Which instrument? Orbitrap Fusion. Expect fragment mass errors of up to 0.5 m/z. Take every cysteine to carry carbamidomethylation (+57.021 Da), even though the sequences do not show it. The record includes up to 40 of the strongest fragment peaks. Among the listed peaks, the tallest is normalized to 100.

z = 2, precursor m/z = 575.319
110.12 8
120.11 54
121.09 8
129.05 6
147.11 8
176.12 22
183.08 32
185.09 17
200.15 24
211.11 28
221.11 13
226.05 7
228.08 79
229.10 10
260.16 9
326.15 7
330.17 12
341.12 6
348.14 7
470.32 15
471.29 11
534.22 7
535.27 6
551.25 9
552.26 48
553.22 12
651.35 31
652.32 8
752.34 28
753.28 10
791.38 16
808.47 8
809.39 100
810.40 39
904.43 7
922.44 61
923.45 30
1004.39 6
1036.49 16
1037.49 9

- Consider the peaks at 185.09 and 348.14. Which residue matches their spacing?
  The spacing comes out at 163.05. That corresponds to tyrosine (Y), residue mass 163.06.

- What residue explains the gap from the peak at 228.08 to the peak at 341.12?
  The two peaks differ by 113.04; this matches leucine or isoleucine (L/I), residue mass 113.08.

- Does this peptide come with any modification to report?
  Yes; a heavy SILAC label on R10.

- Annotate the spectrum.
  809.39 [y7], 228.08 [b2], 922.44 [y8], 120.11 [imm(F)], 552.26 [y4], 810.40 [y7 isotope], 651.35 [y5], 923.45 [y8 isotope], 211.11 [b2-NH3], 752.34 [y6], 200.15 [a2], 185.09 [y1], 791.38 [y7-H2O], 1036.49 [y9], 330.17 [y2-H2O], 553.22 [y4 isotope], 753.28 [y6 isotope], 1037.49 [y9 isotope], 652.32 [y5 isotope], 904.43 [y8-H2O], 348.14 [y2], 326.15 [y5++], 534.22 [y4-H2O], 341.12 [b3]

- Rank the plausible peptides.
  LNLGTVGFYR(+10)
Reliability: confident, 99%

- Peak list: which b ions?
  b2 and b3.

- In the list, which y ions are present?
  y1, y2, y4, y5, y6, y7, y8 and y9.